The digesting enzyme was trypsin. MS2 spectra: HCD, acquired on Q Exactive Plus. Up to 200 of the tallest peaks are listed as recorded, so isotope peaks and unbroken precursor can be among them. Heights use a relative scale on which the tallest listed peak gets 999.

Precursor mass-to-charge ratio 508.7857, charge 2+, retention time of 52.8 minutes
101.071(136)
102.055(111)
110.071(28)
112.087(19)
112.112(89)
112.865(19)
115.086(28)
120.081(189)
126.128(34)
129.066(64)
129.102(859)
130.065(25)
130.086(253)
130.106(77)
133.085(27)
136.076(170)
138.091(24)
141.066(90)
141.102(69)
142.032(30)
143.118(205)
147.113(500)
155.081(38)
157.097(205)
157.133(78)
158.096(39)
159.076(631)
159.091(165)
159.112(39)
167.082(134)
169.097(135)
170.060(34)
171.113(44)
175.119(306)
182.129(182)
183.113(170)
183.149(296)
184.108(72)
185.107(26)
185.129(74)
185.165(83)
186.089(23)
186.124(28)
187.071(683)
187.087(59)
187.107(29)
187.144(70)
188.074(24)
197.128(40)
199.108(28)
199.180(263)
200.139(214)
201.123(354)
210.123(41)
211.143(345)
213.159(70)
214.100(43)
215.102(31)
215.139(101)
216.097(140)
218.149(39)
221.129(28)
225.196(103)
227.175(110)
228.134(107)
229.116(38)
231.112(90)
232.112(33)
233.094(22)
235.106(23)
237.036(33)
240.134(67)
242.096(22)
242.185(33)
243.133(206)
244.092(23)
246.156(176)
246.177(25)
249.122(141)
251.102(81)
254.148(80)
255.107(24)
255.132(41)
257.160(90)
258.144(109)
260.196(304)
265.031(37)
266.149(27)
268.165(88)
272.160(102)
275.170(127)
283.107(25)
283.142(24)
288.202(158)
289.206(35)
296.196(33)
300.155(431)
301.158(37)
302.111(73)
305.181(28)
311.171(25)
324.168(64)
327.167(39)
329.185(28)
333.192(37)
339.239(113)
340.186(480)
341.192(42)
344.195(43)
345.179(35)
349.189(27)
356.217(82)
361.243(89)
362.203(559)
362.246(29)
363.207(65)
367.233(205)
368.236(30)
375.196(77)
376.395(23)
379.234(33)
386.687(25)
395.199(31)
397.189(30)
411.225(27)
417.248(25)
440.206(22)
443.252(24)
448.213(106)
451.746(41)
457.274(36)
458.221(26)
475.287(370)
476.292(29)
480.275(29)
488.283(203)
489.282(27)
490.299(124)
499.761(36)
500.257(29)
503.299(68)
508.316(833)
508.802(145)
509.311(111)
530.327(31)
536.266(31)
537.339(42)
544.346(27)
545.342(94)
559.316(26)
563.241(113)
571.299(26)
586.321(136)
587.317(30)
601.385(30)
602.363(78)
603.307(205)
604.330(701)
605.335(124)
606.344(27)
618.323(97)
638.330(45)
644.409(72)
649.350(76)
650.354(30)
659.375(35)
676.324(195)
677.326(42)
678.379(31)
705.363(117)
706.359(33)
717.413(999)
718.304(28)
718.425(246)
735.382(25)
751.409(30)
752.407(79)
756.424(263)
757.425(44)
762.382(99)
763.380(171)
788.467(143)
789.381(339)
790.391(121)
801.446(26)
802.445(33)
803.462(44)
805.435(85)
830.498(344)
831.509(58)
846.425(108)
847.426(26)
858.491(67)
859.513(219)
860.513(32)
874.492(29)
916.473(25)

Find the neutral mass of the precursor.
1015.557 Da [(m/z − 1.00728) × 2].

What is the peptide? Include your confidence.
DALLEISQK 99%

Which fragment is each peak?
717.41  y6
129.10  y1-H2O
604.33  y5
187.07  b2
159.08  a2
362.20  y3
147.11  y1
300.16  b3
475.29  y4
830.50  y7
130.09  y1-NH3
586.32  y5-H2O
101.07  imm(Q)
275.17  y2
605.34  y5 iso1
102.06  imm(E)
258.14  y2-NH3
272.16  a3
257.16  y2-H2O
356.22  int. LLE
130.11  y1-H2O iso1
363.21  y3 iso1
344.20  y3-H2O
301.16  b3 iso1
457.27  y4-H2O
345.18  y3-NH3
476.29  y4 iso1
606.34  y5 iso2
458.22  int. EISQ
443.25  int. LEIS